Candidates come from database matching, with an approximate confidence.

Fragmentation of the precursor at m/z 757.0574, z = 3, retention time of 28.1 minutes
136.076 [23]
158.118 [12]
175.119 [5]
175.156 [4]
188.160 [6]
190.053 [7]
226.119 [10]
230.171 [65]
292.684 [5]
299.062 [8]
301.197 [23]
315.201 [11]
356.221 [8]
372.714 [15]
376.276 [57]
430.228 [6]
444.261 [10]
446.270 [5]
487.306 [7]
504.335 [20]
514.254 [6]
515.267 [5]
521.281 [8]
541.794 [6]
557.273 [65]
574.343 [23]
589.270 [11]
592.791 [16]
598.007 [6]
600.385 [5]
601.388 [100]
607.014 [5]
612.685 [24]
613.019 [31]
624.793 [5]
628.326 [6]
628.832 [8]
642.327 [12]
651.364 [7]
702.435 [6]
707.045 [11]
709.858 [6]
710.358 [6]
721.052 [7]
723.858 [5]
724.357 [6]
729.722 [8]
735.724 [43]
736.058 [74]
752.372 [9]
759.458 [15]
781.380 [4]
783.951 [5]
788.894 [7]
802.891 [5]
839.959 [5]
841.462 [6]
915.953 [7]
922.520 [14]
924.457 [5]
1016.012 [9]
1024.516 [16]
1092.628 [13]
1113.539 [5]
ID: (ac)-M(ox)EDDRK(tmt)DAVYGTPQK(tmt)
ID confidence: confident, 99%
Other possibilities: -
Error: +1.8 ppm
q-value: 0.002
Order not shown by the fragments: E2-D3, D4-D7
Peaks accounted for: {"136.076": "imm Y", "190.053": "b1", "230.171": "intact tag", "292.684": "y3-NH3 2+", "301.197": "y3 2+", "376.276": "y1", "487.306": "y2-NH3", "504.335": "y2", "589.270": "b7 2+", "601.388": "y3", "612.685": "y12 3+", "613.019": "y12 3+ isotope", "624.793": "b8 2+", "702.435": "y4", "735.724": "parent-CH4SO 3+", "736.058": "parent-CH4SO 3+ isotope", "759.458": "y5", "922.520": "y6", "1092.628": "y8", "1113.539": "b7-CH4SO"}

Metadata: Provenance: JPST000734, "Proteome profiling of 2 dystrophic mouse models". Biological source: Mus musculus. Experimental condition: strain: C57BL/6 background; material: tibialis anterior muscle; health: mixed: healthy and Duchenne muscular dystrophy models; multiplexed genotypes: wild type, mdx, mdx52 (3 mice each); fraction: IEF fraction 26. The protein sample was treated with trypsin for digestion. Mass spectrometer: Q Exactive. Fragmentation method: HCD.